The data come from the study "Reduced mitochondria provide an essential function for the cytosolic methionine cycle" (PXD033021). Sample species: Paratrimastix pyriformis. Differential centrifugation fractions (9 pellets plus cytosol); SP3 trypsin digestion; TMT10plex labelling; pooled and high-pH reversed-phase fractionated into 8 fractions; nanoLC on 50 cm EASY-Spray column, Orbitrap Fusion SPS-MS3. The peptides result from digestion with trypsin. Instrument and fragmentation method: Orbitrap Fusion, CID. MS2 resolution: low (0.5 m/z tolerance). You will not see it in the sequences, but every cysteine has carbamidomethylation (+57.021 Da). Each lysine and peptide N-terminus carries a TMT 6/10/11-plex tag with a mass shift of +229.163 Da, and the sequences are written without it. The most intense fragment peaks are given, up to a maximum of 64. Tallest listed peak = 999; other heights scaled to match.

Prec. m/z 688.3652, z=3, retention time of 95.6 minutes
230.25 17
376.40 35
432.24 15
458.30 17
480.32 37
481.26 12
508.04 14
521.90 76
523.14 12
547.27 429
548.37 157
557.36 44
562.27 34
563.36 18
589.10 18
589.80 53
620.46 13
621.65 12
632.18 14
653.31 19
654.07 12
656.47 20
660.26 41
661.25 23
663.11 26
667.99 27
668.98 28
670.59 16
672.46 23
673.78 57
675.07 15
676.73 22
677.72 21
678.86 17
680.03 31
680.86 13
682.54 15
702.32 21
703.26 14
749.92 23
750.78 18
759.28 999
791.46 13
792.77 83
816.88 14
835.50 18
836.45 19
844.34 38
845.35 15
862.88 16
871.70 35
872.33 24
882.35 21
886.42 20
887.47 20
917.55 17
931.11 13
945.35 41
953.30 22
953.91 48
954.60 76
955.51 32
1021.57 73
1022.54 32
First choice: AMDIPERPLTTESAFR 99%
Mods: only the fixed ones; Molecular formula: C87[13C]4H148N23[15N]O28S; Monoisotopic mass: 2062.0720 Da; Precursor error: +0.8 ppm; Share of listed intensity explained: 63%; Cleavages seen: 6 of 15; Source protein: Transaldolase (PAPYR_925, A0ABQ8UW30); Observed mass: 2062.074 Da; Order taken from the database: A1-D3, P5-E6, P8-E12, S13-A14, F15-R16
Marked peaks: 480.32 y4, 481.26 y4 13C, 521.90 b7^2, 547.27 b3, 548.37 b3 13C, 660.26 b4, 661.25 b4 13C, 702.32 y12^2, 759.28 y13^2, 792.77 b12^2, 871.70 b14^2, 886.42 b6, 1021.57 y9, 1022.54 y9 13C